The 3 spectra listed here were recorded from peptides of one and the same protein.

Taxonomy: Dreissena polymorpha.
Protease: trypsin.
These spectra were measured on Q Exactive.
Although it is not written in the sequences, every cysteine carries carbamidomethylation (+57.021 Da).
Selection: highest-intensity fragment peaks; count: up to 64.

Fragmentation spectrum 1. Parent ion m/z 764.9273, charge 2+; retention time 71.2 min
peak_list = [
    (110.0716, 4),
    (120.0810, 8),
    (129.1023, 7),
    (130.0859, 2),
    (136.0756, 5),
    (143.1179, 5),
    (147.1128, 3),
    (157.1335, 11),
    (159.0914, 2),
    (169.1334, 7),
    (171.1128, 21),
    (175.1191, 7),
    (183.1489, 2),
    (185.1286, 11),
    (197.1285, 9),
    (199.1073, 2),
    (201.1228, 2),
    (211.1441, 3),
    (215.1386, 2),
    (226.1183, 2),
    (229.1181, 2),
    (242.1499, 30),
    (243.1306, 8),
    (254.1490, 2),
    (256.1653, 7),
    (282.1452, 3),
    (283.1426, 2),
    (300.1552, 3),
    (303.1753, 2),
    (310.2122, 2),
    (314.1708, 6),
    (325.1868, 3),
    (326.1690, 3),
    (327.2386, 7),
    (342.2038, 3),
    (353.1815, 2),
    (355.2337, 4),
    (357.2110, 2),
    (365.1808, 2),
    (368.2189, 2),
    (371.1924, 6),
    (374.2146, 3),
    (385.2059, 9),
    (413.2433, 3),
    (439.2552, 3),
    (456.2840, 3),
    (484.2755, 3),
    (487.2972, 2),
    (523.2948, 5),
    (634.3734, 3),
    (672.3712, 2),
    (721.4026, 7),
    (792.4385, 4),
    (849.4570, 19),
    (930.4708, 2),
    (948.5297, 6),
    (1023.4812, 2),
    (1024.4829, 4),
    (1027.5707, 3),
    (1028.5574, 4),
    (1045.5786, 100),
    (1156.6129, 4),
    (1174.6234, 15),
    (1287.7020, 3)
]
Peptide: VAALEPVGASFLAQR
Probability: 99%
Next best: nothing close
Assignments: 1045.5786 [y10] | 242.1499 [b3] | 171.1128 [b2] | 849.4570 [y8] | 1174.6234 [y11] | 185.1286 [int. AL] | 157.1335 [int. AL-CO] | 385.2059 [int. AALE] | 197.1285 [int. PV] | 120.0810 [immonium F] | 327.2386 [a4] | 721.4026 [y6] | 256.1653 [int. AAL] | 175.1191 [y1] | 169.1334 [int. PV-CO] | 314.1708 [int. ALE] | 948.5297 [y9] | 143.1179 [a2] | 523.2948 [y10^2] | 355.2337 [b4] | 1028.5574 [y10-NH3] | 1156.6129 [y11-H2O] | 792.4385 [y7] | 374.2146 [y3] | 1287.7020 [y12] | 326.1690 [int. EPV] | 325.1868 [int. PVGA] | 1027.5707 [y10-H2O] | 484.2755 [b5] | 439.2552 [int. LEPV] | 456.2840 [a5] | 634.3734 [y5] | 254.1490 [int. PVG] | 303.1753 [y2] | 487.2972 [y4]

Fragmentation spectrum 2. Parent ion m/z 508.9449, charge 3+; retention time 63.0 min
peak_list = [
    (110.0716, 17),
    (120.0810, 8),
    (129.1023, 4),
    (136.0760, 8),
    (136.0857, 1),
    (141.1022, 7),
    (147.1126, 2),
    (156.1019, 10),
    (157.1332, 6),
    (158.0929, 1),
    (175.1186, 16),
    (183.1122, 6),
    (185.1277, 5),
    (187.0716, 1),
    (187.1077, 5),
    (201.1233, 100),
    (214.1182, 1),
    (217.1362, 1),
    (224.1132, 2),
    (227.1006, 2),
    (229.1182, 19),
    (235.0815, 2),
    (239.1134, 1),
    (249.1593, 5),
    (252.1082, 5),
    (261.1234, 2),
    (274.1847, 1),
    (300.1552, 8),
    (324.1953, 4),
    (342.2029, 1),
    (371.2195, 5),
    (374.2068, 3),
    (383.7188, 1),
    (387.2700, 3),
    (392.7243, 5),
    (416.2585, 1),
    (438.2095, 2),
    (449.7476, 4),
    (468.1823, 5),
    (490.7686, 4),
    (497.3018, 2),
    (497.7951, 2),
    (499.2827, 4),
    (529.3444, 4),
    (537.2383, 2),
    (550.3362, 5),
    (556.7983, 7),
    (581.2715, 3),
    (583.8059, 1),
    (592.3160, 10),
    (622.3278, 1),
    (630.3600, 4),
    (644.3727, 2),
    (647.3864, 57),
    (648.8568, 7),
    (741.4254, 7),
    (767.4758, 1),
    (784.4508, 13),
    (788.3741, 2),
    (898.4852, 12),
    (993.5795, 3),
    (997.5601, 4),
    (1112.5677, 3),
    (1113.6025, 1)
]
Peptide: DILADVNHPYIVR
Probability: 99%
Next best: nothing close
Assignments: 201.1233 [a2] | 647.3864 [y5] | 229.1182 [b2] | 110.0716 [immonium H] | 175.1186 [y1] | 784.4508 [y6] | 898.4852 [y7] | 592.3160 [y10^2] | 300.1552 [int. LAD] | 136.0760 [immonium Y] | 648.8568 [y11^2] | 556.7983 [y9^2] | 157.1332 [int. LA-CO] | 252.1082 [int. NH] | 550.3362 [y4] | 185.1277 [int. LA] | 392.7243 [y6^2] | 499.2827 [y8^2] | 997.5601 [y8] | 630.3600 [y5-NH3] | 324.1953 [y5^2] | 449.7476 [y7^2] | 490.7686 [y8-NH3^2] | 374.2068 [int. PYI] | 1112.5677 [y9] | 387.2700 [y3] | 261.1234 [int. PY] | 224.1132 [int. NH-CO] | 187.0716 [int. AD] | 274.1847 [y2] | 158.0929 [y1-NH3] | 214.1182 [int. VN] | 583.8059 [y10-NH3^2] | 342.2029 [b3]

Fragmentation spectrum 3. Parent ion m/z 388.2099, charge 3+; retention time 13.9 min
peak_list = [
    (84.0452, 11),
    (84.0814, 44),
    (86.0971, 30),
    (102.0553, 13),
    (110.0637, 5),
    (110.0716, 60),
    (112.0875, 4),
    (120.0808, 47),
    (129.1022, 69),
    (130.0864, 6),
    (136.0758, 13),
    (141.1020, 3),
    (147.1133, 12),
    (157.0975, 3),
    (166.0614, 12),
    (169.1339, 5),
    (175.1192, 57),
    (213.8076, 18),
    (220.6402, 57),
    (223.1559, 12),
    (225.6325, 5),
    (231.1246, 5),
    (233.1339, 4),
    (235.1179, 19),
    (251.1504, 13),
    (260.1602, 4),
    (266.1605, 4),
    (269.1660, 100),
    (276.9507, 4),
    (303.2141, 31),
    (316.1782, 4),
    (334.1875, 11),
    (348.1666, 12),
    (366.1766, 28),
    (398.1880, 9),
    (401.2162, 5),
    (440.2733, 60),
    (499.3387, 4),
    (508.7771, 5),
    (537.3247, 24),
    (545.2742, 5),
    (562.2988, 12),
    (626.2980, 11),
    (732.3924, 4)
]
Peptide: M[Oxidation]LHIDPHKR
Probability: 99%
Next best: nothing close
Assignments: 269.1660 [y4^2] | 440.2733 [y3] | 110.0716 [immonium H] | 175.1192 [y1] | 220.6402 [y3^2] | 84.0814 [immonium K-NH3] | 303.2141 [y2] | 86.0971 [immonium L/I] | 366.1766 [int. HID] | 537.3247 [y4] | 235.1179 [int. PH] | 251.1504 [int. LH] | 223.1559 [int. LH-CO] | 562.2988 [b5-CH4SO] | 626.2980 [b5] | 334.1875 [b3-CH4SO] | 398.1880 [b3] | 233.1339 [a2] | 266.1605 [int. HK] | 112.0875 [immonium R-NH3]

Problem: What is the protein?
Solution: Ribosomal protein S6 kinase (DPMN_046043, A0A9D4I1X2).

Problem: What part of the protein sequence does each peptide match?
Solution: DILADVNHPYIVR (112-124), MLHIDPHKR (653-661), VAALEPVGASFLAQR (709-723).

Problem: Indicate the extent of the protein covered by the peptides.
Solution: 5% (37 of 735 residues).